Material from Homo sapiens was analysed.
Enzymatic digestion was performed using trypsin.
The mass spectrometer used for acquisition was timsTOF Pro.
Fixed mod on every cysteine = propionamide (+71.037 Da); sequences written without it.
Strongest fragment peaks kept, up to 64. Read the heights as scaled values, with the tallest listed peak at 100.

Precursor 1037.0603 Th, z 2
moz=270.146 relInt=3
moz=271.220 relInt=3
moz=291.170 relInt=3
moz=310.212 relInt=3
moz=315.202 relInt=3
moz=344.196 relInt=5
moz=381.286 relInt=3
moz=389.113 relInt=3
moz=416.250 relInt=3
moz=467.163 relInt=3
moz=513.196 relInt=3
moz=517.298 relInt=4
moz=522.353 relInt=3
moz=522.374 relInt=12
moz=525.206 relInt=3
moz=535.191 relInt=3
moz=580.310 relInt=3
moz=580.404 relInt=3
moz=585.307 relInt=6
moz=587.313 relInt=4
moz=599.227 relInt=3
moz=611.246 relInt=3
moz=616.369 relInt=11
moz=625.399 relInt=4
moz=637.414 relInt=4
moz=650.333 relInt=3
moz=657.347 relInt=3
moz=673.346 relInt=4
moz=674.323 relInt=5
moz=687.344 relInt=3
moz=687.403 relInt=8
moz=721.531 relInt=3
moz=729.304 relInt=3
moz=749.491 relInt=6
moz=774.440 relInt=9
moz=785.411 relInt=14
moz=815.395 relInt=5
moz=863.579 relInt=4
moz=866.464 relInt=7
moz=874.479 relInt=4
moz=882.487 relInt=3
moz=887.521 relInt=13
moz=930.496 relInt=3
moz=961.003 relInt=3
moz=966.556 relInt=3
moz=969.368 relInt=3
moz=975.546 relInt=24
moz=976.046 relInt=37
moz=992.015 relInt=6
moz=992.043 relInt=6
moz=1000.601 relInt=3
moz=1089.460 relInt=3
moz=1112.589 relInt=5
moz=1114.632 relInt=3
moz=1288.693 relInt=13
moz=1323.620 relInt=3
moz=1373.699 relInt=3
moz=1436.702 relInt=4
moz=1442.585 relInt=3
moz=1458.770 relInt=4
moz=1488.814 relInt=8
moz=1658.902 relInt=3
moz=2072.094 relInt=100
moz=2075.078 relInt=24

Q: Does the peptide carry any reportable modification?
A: No, none to report.

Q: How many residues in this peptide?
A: The peptide is 20 residues long.

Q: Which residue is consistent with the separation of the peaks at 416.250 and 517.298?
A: Subtraction gives 101.048, which matches the residue mass of threonine (T) (101.048).

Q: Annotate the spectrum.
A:
- 270.146: TPA internal
- 315.202: y3
- 416.250: y4
- 517.298: y5
- 585.307: b6
- 616.369: y6
- 687.403: y7
- 774.440: y8
- 785.411: b8
- 887.521: y9
- 930.496: y18++
- 1000.601: y10
- 1114.632: y11
- 1288.693: y12
- 1488.814: y14
- 1658.902: y16

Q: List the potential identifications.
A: VNNSGISLCNLISAVTTPAK - 0.99

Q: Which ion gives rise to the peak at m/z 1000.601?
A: m/z 1000.601 is labelled y10, which refers to the last 10 residues (LISAVTTPAK), charge 1+.

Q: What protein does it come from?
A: Dystonin (DST, Q03001), residues 4431 to 4450.

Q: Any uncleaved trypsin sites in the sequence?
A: No missed cleavages.

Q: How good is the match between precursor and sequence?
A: m/z (calc) = 1037.0541; error = +6.0 ppm.